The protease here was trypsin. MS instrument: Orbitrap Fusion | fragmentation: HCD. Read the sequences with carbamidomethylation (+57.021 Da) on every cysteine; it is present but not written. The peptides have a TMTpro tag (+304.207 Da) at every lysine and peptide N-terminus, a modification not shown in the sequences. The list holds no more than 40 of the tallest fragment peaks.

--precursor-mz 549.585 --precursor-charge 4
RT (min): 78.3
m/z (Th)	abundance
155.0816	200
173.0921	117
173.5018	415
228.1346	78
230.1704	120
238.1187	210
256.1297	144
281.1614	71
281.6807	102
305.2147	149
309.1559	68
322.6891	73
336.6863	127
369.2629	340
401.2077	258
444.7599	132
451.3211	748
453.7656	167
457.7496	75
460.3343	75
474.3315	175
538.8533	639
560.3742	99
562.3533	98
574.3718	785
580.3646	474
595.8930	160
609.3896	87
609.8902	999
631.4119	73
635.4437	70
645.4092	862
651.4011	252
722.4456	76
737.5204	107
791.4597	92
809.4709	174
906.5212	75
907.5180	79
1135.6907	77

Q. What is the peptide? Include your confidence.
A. KPLEAAAPGTAEK
Reliability: confident, 99%

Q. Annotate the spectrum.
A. 451.32 = y1; 580.36 = y2; 651.40 = y3; 809.47 = y5; 906.52 = y6; 453.77 = y6^2+; 737.52 = b1; 369.26 = b1^2+; 474.33 = b3^2+; 538.85 = b4^2+; 574.37 = b5^2+; 609.89 = b6^2+; 645.41 = b7^2+; 722.45 = b9^2+; 562.35 = y2-H2O; 281.68 = y2-H2O^2+; 791.46 = y5-H2O; 444.76 = y6-H2O^2+; 155.08 = int(PG); 173.09 = int(TA); 238.12 = int(PGT-H2O); 256.13 = int(PGT); 305.21 = tag ion; 907.52 = y6 M+1

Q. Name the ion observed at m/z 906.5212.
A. You are looking at y6 at m/z 906.5212, which corresponds to the last 6 residues (PGTAEK), charge 1+.